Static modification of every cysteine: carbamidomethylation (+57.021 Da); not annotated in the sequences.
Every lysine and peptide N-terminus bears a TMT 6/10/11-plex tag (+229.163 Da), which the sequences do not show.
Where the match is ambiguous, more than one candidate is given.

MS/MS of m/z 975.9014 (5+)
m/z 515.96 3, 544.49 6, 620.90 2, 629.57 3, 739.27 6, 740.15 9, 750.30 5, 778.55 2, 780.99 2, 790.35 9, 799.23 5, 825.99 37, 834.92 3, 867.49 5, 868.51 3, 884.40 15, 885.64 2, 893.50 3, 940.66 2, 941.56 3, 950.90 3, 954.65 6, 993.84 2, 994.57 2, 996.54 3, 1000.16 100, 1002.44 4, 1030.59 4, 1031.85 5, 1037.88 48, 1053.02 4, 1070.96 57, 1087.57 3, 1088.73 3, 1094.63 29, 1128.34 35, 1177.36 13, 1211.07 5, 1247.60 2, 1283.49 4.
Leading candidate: AYFQQYGCTFTAVIPTNVFGPHDNFNIEDGHVLPGLIHK
Estimated confidence: about even, 60%
Runners-up: something unlisted [about even, 40%]
Labelled peaks:
778.55,y5-H2O
867.49,b5
868.51,b5 M+1
884.40,b13++
893.50,y6
1030.59,b6
1087.57,b7
1088.73,y8-NH3
1247.60,b8

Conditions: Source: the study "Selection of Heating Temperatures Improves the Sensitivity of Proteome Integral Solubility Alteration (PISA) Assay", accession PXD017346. Organism(s): Homo sapiens. The study evaluates how the choice of heating temperatures affects the sensitivity of the proteome integral solubility alteration (PISA) thermal shift assay. Human cell line lysate was treated with a ligand (here 10 mM NAD) or control, heated at selected temperatures (52 and 54 °C), and the soluble fractions were compared by TMT-based quantitative proteomics. The proteins had been digested by trypsin. Instrument = Orbitrap Fusion; fragmentation = CID. MS2 resolution: low (0.5 m/z tolerance).